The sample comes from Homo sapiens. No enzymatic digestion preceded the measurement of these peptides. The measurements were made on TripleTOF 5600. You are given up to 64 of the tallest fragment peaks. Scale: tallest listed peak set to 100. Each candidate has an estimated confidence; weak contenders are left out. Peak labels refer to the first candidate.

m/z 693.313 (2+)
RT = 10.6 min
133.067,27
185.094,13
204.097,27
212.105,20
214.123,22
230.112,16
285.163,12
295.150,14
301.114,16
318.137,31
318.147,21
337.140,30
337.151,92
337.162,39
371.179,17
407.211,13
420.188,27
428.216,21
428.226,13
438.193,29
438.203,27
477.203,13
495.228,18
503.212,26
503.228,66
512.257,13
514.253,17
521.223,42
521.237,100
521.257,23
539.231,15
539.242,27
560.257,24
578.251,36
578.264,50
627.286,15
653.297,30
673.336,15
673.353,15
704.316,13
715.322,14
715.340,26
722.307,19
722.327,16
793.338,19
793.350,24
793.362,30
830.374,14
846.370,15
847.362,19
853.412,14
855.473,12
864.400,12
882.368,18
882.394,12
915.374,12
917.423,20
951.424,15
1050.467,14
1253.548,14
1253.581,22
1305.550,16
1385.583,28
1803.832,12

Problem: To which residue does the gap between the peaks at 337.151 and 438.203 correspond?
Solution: The match is threonine (T): gap 101.052, residue mass 101.048.

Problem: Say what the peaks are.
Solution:
204.10	y2
318.14	y3
847.36	y10
337.15	b3
438.20	b4
539.24	b5
653.30	b7
882.39	b10
1253.58	b14
301.11	y3-NH3
715.34	y8-H2O
830.37	y10-NH3
420.19	b4-H2O
521.24	b5-H2O
578.25	b6-H2O
722.31	b8-H2O
793.35	b9-H2O
864.40	b10-H2O
951.42	b11-H2O
1050.47	b12-H2O
212.11	int. SAA-H2O
230.11	int. SAA
428.22	int. PQTT

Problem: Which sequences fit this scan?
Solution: [Gln->pyro-Glu]-QPQTTGGSAASVNAN (99%)